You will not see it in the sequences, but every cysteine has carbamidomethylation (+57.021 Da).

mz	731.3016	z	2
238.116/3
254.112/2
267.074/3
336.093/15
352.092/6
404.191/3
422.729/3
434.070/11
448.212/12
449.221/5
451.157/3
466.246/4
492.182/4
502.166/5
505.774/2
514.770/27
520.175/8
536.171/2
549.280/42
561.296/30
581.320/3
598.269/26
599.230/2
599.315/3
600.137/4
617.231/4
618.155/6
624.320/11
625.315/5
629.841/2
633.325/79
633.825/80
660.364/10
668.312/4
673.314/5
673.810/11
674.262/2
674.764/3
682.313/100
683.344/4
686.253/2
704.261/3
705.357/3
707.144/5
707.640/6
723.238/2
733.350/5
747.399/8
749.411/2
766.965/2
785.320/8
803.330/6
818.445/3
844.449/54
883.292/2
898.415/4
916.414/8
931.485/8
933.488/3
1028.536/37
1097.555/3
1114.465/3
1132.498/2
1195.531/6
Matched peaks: 448.212: y(4) | 561.296: y(5) +L | 660.364: y(6) +V | 747.399: y(7) +S | 844.449: y(8) +P | 422.729: y(8)++ | 931.485: y(9) +S | 466.246: y(9)++ | 1028.536: y(10) +P | 514.770: y(10)++ | 1195.531: y(11) +S[Phospho] | 598.269: y(11)++ | 267.074: b(2) +S[Phospho]V | 434.070: b(3) +S[Phospho] | 618.155: b(5) +PS | 1097.555: y(11)-H3PO4 | 549.280: y(11)-H3PO4++ | 336.093: b(3)-H3PO4 | 520.175: b(5)-H3PO4 | 600.137: b(5)-H2O | 617.231: b(6)-H3PO4 | 704.261: b(7)-H3PO4 | 803.330: b(8)-H3PO4 | 883.292: b(8)-H2O | 916.414: b(9)-H3PO4 | 1132.498: b(11)-H3PO4 | 682.313: prec-H3PO4++ | 352.092: int S[Phospho]PS | 451.157: int VS[Phospho]PS
Interpretation: S[Phospho]VS[Phospho]PSPSVLSEGR (high)
Mods: phosphorylation on S1 and phosphorylation on S3
Theoretical neutral mass: 1460.5950 Da
Precursor error: -4.3 ppm
Explained intensity: 61%
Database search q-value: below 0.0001
Residues the ladder does not order: S1-V2, S10-R13

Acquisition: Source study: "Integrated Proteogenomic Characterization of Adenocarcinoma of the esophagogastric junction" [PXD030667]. The material is from Homo sapiens. The proteins were cleaved with trypsin. The instrument was autoflex.